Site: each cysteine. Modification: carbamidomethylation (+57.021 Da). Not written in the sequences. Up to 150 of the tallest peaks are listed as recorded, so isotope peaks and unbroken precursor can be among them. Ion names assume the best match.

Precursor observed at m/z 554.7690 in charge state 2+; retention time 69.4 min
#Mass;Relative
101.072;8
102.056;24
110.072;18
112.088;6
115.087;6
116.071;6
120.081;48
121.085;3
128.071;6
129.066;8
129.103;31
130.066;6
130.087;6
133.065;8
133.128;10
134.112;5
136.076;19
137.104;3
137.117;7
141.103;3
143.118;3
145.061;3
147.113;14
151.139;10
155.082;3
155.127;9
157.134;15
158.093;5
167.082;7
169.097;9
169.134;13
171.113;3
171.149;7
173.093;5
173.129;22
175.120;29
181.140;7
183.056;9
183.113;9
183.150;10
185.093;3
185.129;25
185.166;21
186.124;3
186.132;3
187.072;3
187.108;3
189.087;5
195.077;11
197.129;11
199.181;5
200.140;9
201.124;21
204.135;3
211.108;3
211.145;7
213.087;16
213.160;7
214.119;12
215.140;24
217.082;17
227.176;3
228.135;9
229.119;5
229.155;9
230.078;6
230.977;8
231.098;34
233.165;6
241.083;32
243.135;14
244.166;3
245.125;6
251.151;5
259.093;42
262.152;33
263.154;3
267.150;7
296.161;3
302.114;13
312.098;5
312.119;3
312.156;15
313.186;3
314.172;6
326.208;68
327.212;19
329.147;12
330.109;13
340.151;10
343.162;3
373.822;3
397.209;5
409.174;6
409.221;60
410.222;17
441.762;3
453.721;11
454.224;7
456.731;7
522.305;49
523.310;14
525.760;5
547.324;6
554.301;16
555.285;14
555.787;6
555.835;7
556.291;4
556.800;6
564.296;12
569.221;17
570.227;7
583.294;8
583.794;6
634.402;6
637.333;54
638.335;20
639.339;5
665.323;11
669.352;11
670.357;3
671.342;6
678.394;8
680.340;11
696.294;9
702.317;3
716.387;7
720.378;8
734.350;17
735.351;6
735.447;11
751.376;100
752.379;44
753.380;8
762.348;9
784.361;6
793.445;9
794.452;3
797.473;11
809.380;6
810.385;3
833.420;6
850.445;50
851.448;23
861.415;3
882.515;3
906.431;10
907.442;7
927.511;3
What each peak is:
175.120 → y1 +R
262.152 → y2 +S
409.221 → y3 +F
522.305 → y4 +L
637.333 → y5 +D
751.376 → y6 +N
850.445 → y7 +V
259.093 → b2 +EQ(deam)
158.093 → y1-NH3
245.125 → y2-NH3
734.350 → y6-NH3
833.420 → y7-NH3
241.083 → b2-H2O
340.151 → b3-H2O
569.221 → b5-H2O
102.056 → a1
231.098 → a2
186.124 → internal VN-CO
201.124 → internal Q(deam)V-CO
214.119 → internal VN
229.119 → internal Q(deam)V
230.078 → internal ND
329.147 → internal VND
343.162 → internal Q(deam)VN
112.088 → Imm-R-NH3
120.081 → Imm-F
121.085 → Imm-F M+1
263.154 → y2 M+1
410.222 → y3 M+1
523.310 → y4 M+1
570.227 → b5-H2O M+1
638.335 → y5 M+1
639.339 → y5 M+2
735.351 → y6-NH3 M+1
752.379 → y6 M+1
753.380 → y6 M+2
851.448 → y7 M+1
Sequence: EQ(deam)VNDLFSR - 99%
Modified residues: deamidation on Q2
Chemical formula: C47H73N13O18
Theoretical neutral mass: 1107.5197 Da
Mass error: +3.4 ppm
Bond coverage: 7 of 8
Precursor neutral mass: 1107.523 Da

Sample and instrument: The sample was obtained from Homo sapiens. Sample conditions: strain: SH-SY5Y; material: cells; genotype: tetracycline-inducible TrkA expression, induced; treatment: NGF, unstimulated control (SILAC mix); method: Q Exactive, triple SILAC labelling; extract: TrkA interactome pull-down; silac time points: 0, 5, 10 min. Proteins were subjected to digestion with trypsin. Fragment ions were generated by HCD.